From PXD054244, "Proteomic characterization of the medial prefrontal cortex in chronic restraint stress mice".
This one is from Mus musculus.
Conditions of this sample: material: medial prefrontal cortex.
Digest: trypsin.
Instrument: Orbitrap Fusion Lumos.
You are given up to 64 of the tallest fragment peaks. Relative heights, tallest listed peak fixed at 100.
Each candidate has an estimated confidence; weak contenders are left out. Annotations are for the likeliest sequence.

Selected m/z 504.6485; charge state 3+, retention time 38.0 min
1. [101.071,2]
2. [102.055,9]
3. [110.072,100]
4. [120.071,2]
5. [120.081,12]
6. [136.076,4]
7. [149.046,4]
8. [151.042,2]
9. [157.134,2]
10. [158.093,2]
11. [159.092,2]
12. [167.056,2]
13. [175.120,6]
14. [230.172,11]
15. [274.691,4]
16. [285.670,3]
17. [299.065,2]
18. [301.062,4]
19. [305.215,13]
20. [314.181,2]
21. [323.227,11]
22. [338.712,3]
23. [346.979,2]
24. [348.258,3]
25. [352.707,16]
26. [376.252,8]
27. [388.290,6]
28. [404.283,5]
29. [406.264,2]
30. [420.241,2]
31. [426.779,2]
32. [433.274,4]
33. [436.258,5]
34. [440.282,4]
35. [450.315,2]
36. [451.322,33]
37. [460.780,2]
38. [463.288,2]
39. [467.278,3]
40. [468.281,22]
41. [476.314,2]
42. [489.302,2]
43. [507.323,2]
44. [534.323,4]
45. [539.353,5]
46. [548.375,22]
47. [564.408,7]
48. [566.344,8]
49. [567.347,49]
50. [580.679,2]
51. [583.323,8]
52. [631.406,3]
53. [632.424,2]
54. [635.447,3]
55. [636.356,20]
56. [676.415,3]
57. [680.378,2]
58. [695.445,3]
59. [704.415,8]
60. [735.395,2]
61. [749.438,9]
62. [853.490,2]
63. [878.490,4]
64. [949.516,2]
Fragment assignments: y1 +K(tmtpro) (451.322) | y2 +P (548.375) | y2(2+) (274.691) | y3 +F (695.445) | b1 +(tmtpro)-Y (468.281) | b2 +V (567.347) | b3 +H (704.415) | b3(2+) (352.707) | a1 (440.282) | a2 (539.353) | a3 (676.415) | imm. H (110.072) | imm. F (120.081) | imm. Y (136.076) | intact tag (305.215)
Proposed sequence: (tmtpro)-YVHLFPK(tmtpro) (probable)
Modifications: a TMTpro tag on the N-terminus and a TMTpro tag on K7 | Elemental formula: C62[13C]14H116N12[15N]4O15 | Error: +5.3 ppm | Intensity explained: 60% | Bonds covered: 6 of 6 | Measured neutral mass: 1510.924 Da | Order not fixed by the main ion series: none